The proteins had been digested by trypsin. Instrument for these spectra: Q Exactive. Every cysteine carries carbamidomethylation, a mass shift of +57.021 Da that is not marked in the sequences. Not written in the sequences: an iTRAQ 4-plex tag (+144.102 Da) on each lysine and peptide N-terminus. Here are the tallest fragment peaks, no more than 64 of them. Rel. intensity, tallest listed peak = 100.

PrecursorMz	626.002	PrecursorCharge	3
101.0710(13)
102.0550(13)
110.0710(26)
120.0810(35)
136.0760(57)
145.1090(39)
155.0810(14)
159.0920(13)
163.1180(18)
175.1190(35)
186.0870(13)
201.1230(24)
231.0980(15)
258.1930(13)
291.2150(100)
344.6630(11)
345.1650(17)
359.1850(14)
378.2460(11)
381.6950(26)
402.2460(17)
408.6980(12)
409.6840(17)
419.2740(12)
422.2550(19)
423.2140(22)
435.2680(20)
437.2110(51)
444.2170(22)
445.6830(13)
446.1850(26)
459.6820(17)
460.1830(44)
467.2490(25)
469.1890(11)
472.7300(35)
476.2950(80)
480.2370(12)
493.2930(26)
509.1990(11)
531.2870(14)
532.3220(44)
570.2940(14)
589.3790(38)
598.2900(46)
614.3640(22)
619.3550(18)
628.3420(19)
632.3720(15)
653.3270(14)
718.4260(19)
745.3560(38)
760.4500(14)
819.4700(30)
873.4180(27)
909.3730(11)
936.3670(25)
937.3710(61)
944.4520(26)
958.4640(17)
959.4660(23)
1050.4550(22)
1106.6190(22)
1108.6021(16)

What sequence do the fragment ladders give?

At charge 3+, a precursor m/z of 626.002 gives a neutral mass of 1874.984 Da.

Stepping through the y ions from the C-terminus, beginning from water plus a proton (19.018):
y1 291.2150: +272.1972 = K(+144.10)
y2 419.2740: +128.0590 = Q
y3 476.2950: +57.0210 = G
y4 589.3790: +113.0840 = L/I
y5 718.4260: +129.0470 = E
y6 819.4700: +101.0440 = T
What is left from the last y ion to MH+: 1056.52 = a gap, left open

The b ions, taken from the N-terminus, build up from a proton (1.007):
b 467.2490: +466.2417 = a gap, left open
b 598.2900: +131.0410 = M
b 745.3560: +147.0660 = F
b 873.4180: +128.0620 = Q
b 944.4520: +71.0340 = A

b 944.4520 plus y 819.4700 differs from the neutral mass plus two protons by 113.08 = L/I

From these steps alone: <466.2417>MFQALTELGQK. I and L are not distinguished.

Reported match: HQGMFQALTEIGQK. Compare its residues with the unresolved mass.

- [+144.1021]-HQG: calculated 466.241, observed 466.2417
Whole peptide: calculated 1874.992 Da, measured 1874.984.

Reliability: 0.99
Ions assigned: [(291.2150, "y1"), (419.2740, "y2"), (476.2950, "y3"), (589.3790, "y4"), (718.4260, "y5"), (819.4700, "y6"), (467.2490, "b3"), (598.2900, "b4"), (745.3560, "b5"), (873.4180, "b6"), (437.2110, "b6^2"), (944.4520, "b7"), (472.7300, "b7^2"), (402.2460, "y2-NH3"), (493.2930, "y8-H2O^2"), (570.2940, "a4"), (101.0710, "imm. Q"), (102.0550, "imm. E"), (110.0710, "imm. H"), (120.0810, "imm. F"), (145.1090, "cleaved tag")]